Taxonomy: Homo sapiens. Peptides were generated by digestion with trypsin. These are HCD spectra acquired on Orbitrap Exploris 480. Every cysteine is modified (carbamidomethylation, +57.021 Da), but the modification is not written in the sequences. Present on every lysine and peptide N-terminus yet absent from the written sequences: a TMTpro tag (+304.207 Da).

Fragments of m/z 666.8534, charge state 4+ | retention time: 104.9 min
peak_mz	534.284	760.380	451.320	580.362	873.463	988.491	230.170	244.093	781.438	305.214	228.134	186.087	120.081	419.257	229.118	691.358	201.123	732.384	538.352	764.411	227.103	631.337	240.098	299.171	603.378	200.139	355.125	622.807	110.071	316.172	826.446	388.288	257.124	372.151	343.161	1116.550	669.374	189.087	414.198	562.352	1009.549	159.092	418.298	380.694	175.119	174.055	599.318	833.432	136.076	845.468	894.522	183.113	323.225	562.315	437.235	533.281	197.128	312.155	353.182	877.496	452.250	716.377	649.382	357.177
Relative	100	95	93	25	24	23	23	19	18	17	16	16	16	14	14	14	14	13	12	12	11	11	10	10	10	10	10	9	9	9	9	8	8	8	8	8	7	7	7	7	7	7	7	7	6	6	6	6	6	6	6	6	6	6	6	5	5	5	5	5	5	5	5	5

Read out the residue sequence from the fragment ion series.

The precursor at m/z 666.8534, charge 4+, has a neutral mass of 2663.384 Da.

y ions read from the C-terminal end; the starting point is water plus a proton (19.018):
y1 451.320: +432.302 = K(+304.21)
y2 580.362: +129.042 = E
y4 781.438: +201.076 = a gap that may be N + S (this step gives no order)
y5 894.522: +113.084 = L/I
y6 1009.549: +115.027 = D
Going from the last y ion to the whole peptide (MH+): 1654.84 = an unresolved gap

b-ion series, N-terminus onward, starting at 1.007 (a proton):
b1 419.257: +418.250 = N with the terminal +304.21
b2 534.284: +115.027 = D
b3 631.337: +97.053 = P
b4 760.380: +129.043 = E
b5 873.463: +113.083 = L/I
b6 988.491: +115.028 = D
b7 1116.550: +128.059 = Q

b 1116.550 plus y 1009.549 differs from the neutral mass plus two protons by 539.30 = an unresolved gap

From these steps alone: NDPELDQ[539.30 Da]DL[201.076 Da]EK. I and L are not distinguished.

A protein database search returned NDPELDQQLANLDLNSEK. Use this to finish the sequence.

539.30: QLANL, 539.307 by calculation
201.076: NS, 201.075 by calculation
Calculated mass 2663.390 Da; observed 2663.384 Da.

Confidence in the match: confident, 99%
Fragment annotation: 534.284 (b2), 760.380 (b4), 451.320 (y1), 580.362 (y2), 873.463 (b5), 988.491 (b6), 244.093 (internal DQ), 781.438 (y4), 305.214 (cleaved tag), 228.134 (internal NL), 186.087 (internal AN), 419.257 (b1), 229.118 (internal LD), 201.123 (internal LD-28), 732.384 (a4), 764.411 (y4-17), 227.103 (internal PE), 631.337 (b3), 299.171 (internal LAN), 200.139 (internal NL-28), 257.124 (internal QQ), 372.151 (internal DQQ), 343.161 (internal NLD), 1116.550 (b7), 414.198 (internal ANLD), 562.352 (y2-18), 1009.549 (y6), 845.468 (a5), 894.522 (y5), 877.496 (y5-17), 649.382 (y3-18), 357.177 (internal LDQ)